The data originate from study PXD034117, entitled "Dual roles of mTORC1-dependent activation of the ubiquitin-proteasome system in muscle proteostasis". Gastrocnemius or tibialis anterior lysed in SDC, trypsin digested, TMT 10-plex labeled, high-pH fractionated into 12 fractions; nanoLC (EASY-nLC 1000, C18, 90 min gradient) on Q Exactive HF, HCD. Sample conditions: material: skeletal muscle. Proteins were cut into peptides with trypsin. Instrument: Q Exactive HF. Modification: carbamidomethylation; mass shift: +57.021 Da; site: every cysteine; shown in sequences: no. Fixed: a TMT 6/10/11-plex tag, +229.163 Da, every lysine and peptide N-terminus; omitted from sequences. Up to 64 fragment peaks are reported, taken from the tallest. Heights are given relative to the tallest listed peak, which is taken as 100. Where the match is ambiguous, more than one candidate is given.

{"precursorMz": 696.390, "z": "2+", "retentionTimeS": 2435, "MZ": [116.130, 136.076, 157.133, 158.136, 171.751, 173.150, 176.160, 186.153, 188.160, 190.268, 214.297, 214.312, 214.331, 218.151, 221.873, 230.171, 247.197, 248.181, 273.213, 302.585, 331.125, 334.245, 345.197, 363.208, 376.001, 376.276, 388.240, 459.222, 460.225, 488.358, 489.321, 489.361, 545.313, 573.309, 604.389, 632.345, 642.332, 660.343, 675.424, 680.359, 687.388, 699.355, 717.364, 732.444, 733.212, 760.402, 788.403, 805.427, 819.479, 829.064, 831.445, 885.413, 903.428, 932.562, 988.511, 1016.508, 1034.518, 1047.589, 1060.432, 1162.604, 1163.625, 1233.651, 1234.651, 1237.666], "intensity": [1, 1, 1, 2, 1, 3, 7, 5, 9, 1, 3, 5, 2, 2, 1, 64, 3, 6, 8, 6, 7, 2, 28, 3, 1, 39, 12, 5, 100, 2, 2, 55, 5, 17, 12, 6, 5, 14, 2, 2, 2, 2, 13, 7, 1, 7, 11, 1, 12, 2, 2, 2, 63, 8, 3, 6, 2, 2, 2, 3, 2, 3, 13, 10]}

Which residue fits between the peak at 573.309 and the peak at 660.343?
The observed gap, 87.034, agrees with the residue mass of serine (S), 87.032.

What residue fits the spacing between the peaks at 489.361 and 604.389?
Observed difference: 115.028. Matching residue: aspartate (D). Residue mass: 115.027.

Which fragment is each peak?
y1 = 376.276; y2 = 489.361; y3 = 604.389; y4 = 675.424; y5 = 732.444; y6 = 819.479; y7 = 932.562; y8 = 1047.589; b1 = 345.197; b2 = 460.225; b3 = 573.309; b4 = 660.343; b5 = 717.364; b6 = 788.403; b7 = 903.428; b8 = 1016.508; b4-H2O = 642.332; b5-H2O = 699.355; b7-H2O = 885.413; a3 = 545.313; a4 = 632.345; a6 = 760.402; a8 = 988.511; p-H2O^2+ = 687.388; internal-SGAD = 331.125; whole tag = 230.171

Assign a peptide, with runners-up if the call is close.
DDLSGADIK (strong, 90%)

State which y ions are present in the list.
y1, y2, y3, y4, y5, y6, y7 and y8.

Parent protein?
26S proteasome regulatory subunit 4 (Psmc1, P62192), residues 388 to 396.